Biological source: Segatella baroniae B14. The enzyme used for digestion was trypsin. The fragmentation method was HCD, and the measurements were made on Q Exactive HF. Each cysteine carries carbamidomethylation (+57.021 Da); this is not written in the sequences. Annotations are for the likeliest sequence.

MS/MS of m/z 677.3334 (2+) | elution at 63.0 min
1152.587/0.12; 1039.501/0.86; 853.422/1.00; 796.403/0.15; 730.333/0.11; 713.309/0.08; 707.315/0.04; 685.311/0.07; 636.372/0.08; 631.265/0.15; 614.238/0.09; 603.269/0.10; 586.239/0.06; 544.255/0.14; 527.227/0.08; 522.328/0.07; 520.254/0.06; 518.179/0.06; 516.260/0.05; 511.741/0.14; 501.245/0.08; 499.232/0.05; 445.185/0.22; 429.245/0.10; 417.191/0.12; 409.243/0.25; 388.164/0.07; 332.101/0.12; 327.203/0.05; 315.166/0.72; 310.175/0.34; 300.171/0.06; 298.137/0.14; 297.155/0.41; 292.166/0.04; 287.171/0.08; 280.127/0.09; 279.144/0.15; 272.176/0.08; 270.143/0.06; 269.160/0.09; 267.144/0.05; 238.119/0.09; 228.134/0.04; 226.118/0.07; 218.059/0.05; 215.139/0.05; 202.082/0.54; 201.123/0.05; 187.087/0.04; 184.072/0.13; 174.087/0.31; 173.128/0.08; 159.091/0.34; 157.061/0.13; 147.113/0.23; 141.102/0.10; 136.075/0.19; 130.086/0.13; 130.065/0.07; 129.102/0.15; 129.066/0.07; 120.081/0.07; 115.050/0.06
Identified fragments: 853.422 -> y7, 1039.501 -> y8, 315.166 -> b3, 202.082 -> b2, 297.155 -> b3-H2O, 310.175 -> y2, 159.091 -> W immonium, 174.087 -> a2, 409.243 -> y3, 147.113 -> y1, 445.185 -> GCNI internal, 136.075 -> Y immonium, 796.403 -> y6, 129.102 -> y1-H2O, 298.137 -> b3-NH3, 511.741 -> y8-NH3++, 184.072 -> b2-H2O, 130.086 -> y1-NH3, 332.101 -> GCN internal, 1152.587 -> y9, 173.128 -> SL-CO internal, 287.171 -> a3, 501.245 -> b4, 636.372 -> y5, 272.176 -> LW-CO internal, 388.164 -> CNI internal, 522.328 -> y4, 300.171 -> LW internal, 518.179 -> WGCN internal, 520.254 -> y8++, 218.059 -> GC internal, 327.203 -> NIV internal, 201.123 -> SL internal, 228.134 -> NI internal, 292.166 -> y2-H2O
First choice: NSLWGCNIVYK, probability 0.99
Mods: only the fixed ones; Molecular formula: C61H92N16O17S; Precursor mass error: -1.8 ppm; Explained intensity: 75%; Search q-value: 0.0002; Taxon: Segatella baroniae; Neutral mass: 1352.652 Da; Residues whose order the peaks leave open: N1-S2